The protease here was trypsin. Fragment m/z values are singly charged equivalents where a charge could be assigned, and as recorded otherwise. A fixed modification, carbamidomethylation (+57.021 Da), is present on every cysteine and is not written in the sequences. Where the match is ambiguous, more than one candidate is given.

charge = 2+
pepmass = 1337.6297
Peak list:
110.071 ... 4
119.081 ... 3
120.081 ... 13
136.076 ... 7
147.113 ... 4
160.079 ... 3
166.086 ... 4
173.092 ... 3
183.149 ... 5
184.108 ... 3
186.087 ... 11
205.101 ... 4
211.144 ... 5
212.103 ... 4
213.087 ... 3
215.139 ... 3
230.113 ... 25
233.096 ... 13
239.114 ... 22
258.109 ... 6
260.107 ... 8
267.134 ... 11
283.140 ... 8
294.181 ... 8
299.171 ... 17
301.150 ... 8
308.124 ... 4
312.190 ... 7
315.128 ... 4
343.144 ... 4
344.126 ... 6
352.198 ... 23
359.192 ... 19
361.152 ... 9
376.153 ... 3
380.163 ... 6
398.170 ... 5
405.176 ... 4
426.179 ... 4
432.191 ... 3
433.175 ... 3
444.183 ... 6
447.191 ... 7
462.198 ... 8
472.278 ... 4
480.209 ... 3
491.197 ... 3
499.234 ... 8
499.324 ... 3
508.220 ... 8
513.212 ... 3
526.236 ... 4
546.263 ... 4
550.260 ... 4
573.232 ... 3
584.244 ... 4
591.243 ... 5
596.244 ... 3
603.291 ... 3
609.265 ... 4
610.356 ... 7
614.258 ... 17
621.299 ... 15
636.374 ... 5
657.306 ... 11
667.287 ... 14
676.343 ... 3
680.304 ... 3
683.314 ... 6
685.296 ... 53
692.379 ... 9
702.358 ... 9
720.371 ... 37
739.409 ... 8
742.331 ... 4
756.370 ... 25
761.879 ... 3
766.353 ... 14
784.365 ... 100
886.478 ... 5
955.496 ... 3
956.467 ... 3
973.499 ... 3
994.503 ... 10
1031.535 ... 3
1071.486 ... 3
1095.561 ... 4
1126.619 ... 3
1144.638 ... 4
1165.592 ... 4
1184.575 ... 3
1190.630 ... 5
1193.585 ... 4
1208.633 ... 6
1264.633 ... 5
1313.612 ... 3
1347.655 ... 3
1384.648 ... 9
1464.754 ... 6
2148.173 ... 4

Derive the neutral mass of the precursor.
Take the m/z, subtract 1.00728, multiply what remains by 2, and you get 2673.245 Da.

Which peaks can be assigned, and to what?
mz,ion
784.365,b7
685.296,b6
720.371,b7-CH4SO
756.370,a7
230.113,int TQ
352.198,b3
239.114,b2
614.258,b5
299.171,int LGQ
621.299,b6-CH4SO
766.353,b7-H2O
667.287,b6-H2O
120.081,Imm-F
233.096,int MT
657.306,a6
267.134,y2
186.087,int GQ
994.503,b9
361.152,int TQM
283.140,int ATQ-H2O
260.107,int QM
301.150,int ATQ
462.198,int GQEF
508.220,y4-H2O
499.234,b4
294.181,int PLT-H2O
447.191,int LM(+15.99)DA
136.076,Imm-Y
312.190,int PLT
610.356,int PLTLGQ
1208.633,b11
258.109,int QE
380.163,y3-H2O
211.144,int PL
398.170,y3
1190.630,b11-H2O
183.149,int PL-CO
166.086,y1
110.071,Imm-H
315.128,int GQE
609.265,y5-H2O
205.101,int MT-CO
526.236,y4
308.124,int SGY
405.176,int QEF
1144.638,b11-CH4SO
343.144,int TQM-H2O
212.103,int TQ-H2O
550.260,b5-CH4SO
680.304,y6-H2O
596.244,b5-H2O
433.175,int M(+15.99)DAV
376.153,int LM(+15.99)D
173.092,int AT
215.139,int LT
432.191,int ATQM
513.212,int HLM(+15.99)D
761.879,b14²⁺

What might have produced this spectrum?
THLM(+15.99)DAVPLTLGQEFSGYATQMTF (near certain)

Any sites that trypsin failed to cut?
No site was missed.

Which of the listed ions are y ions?
y1, y2, y3 and y4.

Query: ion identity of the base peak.
Identity of m/z 784.365: b7 - the first 7 residues (THLMDAV), charge 1+.